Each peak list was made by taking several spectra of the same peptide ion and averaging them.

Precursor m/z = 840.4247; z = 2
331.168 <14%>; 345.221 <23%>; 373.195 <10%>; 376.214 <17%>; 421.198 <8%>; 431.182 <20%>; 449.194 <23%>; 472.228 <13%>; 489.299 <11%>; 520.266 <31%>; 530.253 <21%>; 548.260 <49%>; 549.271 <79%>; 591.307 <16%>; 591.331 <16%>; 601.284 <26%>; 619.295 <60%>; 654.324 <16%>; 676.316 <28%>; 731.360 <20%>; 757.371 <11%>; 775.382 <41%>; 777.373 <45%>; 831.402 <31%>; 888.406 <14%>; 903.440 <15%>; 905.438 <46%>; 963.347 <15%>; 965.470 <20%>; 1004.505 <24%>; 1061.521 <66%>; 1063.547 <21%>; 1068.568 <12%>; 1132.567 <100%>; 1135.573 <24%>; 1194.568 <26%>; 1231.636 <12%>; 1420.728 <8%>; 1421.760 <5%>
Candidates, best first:
- FATEVAGVQDLGM[+15.9949]LGR (high, 99%)
Chemical formula: C72H118N20O24S
Calculated monoisotopic mass: 1678.8349 Da
Intensity explained: 79%
Cleavages seen: 9 of 15
Residues whose order the peaks leave open: F1-A2, T3-E4, D10-L11, G12-M13, L14-R16
Peak annotations:
331.168 <14%> [n/a]; 345.221 <23%> [y3]; 373.195 <10%> [n/a]; 376.214 <17%> [n/a]; 421.198 <8%> [a4]; 431.182 <20%> [b4-H2O]; 449.194 <23%> [b4]; 472.228 <13%> [n/a]; 489.299 <11%> [n/a]; 520.266 <31%> [a5]; 530.253 <21%> [b5-H2O]; 548.260 <49%> [b5]; 549.271 <79%> [y5]; 591.307 <16%> [a6]; 591.331 <16%> [n/a]; 601.284 <26%> [b6-H2O]; 619.295 <60%> [b6]; 654.324 <16%> [n/a]; 676.316 <28%> [b7]; 731.360 <20%> [y14++]; 757.371 <11%> [b8-H2O]; 775.382 <41%> [b8]; 777.373 <45%> [y7]; 831.402 <31%> [parent-H2O++]; 888.406 <14%> [y8-NH3]; 903.440 <15%> [b9]; 905.438 <46%> [y8]; 963.347 <15%> [n/a]; 965.470 <20%> [n/a]; 1004.505 <24%> [y9]; 1061.521 <66%> [y10]; 1063.547 <21%> [n/a]; 1068.568 <12%> [y11-CH4SO]; 1132.567 <100%> [y11]; 1135.573 <24%> [n/a]; 1194.568 <26%> [n/a]; 1231.636 <12%> [y12]; 1420.728 <8%> [n/a]; 1421.760 <5%> [n/a]

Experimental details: Material from Zea mays was analysed. These are CID spectra.